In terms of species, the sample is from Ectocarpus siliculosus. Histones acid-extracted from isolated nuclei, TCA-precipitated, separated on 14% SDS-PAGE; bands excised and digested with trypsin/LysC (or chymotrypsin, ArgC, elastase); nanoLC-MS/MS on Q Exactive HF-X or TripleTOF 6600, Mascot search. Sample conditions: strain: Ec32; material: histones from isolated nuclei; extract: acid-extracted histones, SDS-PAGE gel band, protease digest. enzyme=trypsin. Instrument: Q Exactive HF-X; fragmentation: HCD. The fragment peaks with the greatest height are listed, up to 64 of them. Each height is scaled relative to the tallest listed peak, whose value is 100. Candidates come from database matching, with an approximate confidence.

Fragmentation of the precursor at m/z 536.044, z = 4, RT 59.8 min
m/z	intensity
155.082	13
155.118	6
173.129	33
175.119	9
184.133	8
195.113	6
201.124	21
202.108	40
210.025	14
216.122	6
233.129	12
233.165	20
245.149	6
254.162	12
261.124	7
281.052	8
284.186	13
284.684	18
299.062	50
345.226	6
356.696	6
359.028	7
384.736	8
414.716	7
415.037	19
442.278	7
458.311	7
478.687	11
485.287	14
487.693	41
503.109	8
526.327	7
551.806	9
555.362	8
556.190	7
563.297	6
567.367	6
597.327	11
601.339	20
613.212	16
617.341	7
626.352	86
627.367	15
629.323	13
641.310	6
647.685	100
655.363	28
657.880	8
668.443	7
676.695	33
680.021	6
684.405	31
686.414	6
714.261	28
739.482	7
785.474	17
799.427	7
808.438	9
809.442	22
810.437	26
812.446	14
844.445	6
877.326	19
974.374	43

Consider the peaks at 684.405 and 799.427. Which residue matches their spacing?
The separation is 115.022, consistent with aspartate (D) at residue mass 115.027.

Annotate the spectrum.
175.119: y1 +R
345.226: y3 +LG
458.311: y4 +L
684.405: y6 +PE
799.427: y7 +D
551.806: y9^2 +FR
601.339: y10^2 +V
657.880: y11^2 +I
844.445: y14^2 +PM(ox)E
563.297: y14^3
647.685: y16^3 +PR
676.695: y17^3 +S
201.124: b2 +LS
812.446: y14-CH4SO^2
173.129: a2

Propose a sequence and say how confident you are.
LSPRPM(ox)EIVFRDPELLGR
Chance of being right: 99%